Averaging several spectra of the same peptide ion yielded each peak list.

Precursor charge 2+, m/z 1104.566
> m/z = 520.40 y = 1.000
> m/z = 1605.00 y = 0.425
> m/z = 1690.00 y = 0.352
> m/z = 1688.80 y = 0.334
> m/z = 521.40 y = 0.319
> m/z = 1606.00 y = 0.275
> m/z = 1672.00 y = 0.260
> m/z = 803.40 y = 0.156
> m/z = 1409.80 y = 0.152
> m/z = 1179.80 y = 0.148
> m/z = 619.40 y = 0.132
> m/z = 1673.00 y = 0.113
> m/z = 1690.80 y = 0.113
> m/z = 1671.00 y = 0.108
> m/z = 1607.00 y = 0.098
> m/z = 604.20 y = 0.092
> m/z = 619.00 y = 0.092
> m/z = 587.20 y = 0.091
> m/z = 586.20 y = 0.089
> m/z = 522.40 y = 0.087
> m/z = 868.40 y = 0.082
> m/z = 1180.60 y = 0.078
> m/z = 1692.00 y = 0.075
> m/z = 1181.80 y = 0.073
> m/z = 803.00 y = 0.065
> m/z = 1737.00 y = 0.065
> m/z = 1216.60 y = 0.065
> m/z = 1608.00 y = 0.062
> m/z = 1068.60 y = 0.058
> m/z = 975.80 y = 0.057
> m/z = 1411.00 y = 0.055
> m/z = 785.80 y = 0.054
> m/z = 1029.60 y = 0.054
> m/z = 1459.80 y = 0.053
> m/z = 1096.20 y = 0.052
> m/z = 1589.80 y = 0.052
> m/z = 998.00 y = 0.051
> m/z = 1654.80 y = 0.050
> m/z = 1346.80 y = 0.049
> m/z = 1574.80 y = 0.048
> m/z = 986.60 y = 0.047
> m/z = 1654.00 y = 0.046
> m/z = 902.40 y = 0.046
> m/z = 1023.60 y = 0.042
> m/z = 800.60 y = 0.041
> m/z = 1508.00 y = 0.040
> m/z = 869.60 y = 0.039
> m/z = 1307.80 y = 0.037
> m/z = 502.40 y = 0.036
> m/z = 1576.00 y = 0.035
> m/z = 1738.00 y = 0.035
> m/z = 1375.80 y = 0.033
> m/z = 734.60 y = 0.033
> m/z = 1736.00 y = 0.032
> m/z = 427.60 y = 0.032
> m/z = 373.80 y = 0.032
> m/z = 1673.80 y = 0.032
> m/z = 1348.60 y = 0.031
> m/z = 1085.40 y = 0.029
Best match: ETEIMPVTQGFNELVPLYK (99%)
Mods: none; Molecular formula: C101H158N22O31S; Matched intensity: 71%; Backbone bonds with an ion: 9 of 18; Order not fixed by the main ion series: E1-I4, G10-F11, N12-L14, P16-K19
Peak annotations:
> m/z = 520.40 y = 1.000 ann = y4
> m/z = 1605.00 y = 0.425 ann = y14
> m/z = 1690.00 y = 0.352 ann = b15 isotope
> m/z = 1688.80 y = 0.334 ann = b15
> m/z = 521.40 y = 0.319 ann = y4 isotope
> m/z = 1606.00 y = 0.275 ann = y14 isotope
> m/z = 1672.00 y = 0.260 ann = b15-NH3
> m/z = 803.40 y = 0.156 ann = y14 2+
> m/z = 1409.80 y = 0.152 ann = none
> m/z = 1179.80 y = 0.148 ann = y10
> m/z = 619.40 y = 0.132 ann = y5
> m/z = 1673.00 y = 0.113 ann = b15-NH3 isotope
> m/z = 1690.80 y = 0.113 ann = none
> m/z = 1671.00 y = 0.108 ann = b15-H2O
> m/z = 1607.00 y = 0.098 ann = none
> m/z = 604.20 y = 0.092 ann = b5
> m/z = 619.00 y = 0.092 ann = none
> m/z = 587.20 y = 0.091 ann = b5-NH3
> m/z = 586.20 y = 0.089 ann = b5-H2O
> m/z = 522.40 y = 0.087 ann = none
> m/z = 868.40 y = 0.082 ann = y15 2+
> m/z = 1180.60 y = 0.078 ann = none
> m/z = 1692.00 y = 0.075 ann = none
> m/z = 1181.80 y = 0.073 ann = none
> m/z = 803.00 y = 0.065 ann = none
> m/z = 1737.00 y = 0.065 ann = none
> m/z = 1216.60 y = 0.065 ann = b11-NH3
> m/z = 1608.00 y = 0.062 ann = none
> m/z = 1068.60 y = 0.058 ann = b10-H2O
> m/z = 975.80 y = 0.057 ann = y8
> m/z = 1411.00 y = 0.055 ann = none
> m/z = 785.80 y = 0.054 ann = none
> m/z = 1029.60 y = 0.054 ann = b9
> m/z = 1459.80 y = 0.053 ann = b13-NH3
> m/z = 1096.20 y = 0.052 ann = none
> m/z = 1589.80 y = 0.052 ann = b14
> m/z = 998.00 y = 0.051 ann = none
> m/z = 1654.80 y = 0.050 ann = none
> m/z = 1346.80 y = 0.049 ann = none
> m/z = 1574.80 y = 0.048 ann = none
> m/z = 986.60 y = 0.047 ann = none
> m/z = 1654.00 y = 0.046 ann = none
> m/z = 902.40 y = 0.046 ann = none
> m/z = 1023.60 y = 0.042 ann = none
> m/z = 800.60 y = 0.041 ann = b7
> m/z = 1508.00 y = 0.040 ann = y13
> m/z = 869.60 y = 0.039 ann = none
> m/z = 1307.80 y = 0.037 ann = y11
> m/z = 502.40 y = 0.036 ann = y4-H2O
> m/z = 1576.00 y = 0.035 ann = none
> m/z = 1738.00 y = 0.035 ann = none
> m/z = 1375.80 y = 0.033 ann = none
> m/z = 734.60 y = 0.033 ann = none
> m/z = 1736.00 y = 0.032 ann = y15
> m/z = 427.60 y = 0.032 ann = none
> m/z = 373.80 y = 0.032 ann = none
> m/z = 1673.80 y = 0.032 ann = none
> m/z = 1348.60 y = 0.031 ann = none
> m/z = 1085.40 y = 0.029 ann = none

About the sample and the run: The sample comes from Danio rerio. The spectra were recorded with CID fragmentation. MS2 resolution: low (0.5 m/z tolerance).